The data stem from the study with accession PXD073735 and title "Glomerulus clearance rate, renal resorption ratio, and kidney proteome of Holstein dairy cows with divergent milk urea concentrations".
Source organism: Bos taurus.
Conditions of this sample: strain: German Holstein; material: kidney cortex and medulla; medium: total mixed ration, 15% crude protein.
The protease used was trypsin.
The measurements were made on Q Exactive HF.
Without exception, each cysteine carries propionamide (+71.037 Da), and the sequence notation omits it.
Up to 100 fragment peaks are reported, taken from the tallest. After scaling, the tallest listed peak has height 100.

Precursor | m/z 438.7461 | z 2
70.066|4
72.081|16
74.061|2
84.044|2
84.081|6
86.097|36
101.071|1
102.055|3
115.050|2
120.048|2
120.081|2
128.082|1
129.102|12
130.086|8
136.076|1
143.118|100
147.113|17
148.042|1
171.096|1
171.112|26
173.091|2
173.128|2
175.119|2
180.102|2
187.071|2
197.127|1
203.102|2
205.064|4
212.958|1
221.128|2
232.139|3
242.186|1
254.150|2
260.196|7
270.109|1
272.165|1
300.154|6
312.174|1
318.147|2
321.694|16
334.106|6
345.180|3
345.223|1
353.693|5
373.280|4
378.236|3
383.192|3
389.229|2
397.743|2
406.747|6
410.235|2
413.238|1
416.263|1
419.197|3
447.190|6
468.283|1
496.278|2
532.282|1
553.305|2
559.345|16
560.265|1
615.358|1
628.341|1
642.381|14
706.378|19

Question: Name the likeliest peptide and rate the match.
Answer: GLM(ox)GEIIK
Confidence: 99%

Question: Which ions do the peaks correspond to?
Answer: 147.11 y1; 260.20 y2; 373.28 y3; 559.35 y5; 706.38 y6; 353.69 y6^2; 410.24 y7^2; 171.11 b2; 318.15 b3; 129.10 y1-H2O; 130.09 y1-NH3; 242.19 y2-H2O; 642.38 y6-CH4SO; 321.69 y6-CH4SO^2; 345.18 y6-NH3^2; 378.24 y7-CH4SO^2; 254.15 b3-CH4SO; 143.12 a2; 406.75 parent-CH4SO^2; 187.07 int(GE); 205.06 int(M(ox)G); 300.15 int(GEI); 334.11 int(M(ox)GE); 413.24 int(GEII); 447.19 int(LM(ox)GE); 84.04 Imm-E-H2O; 84.08 Imm-K-NH3; 86.10 Imm-L/I; 102.06 Imm-E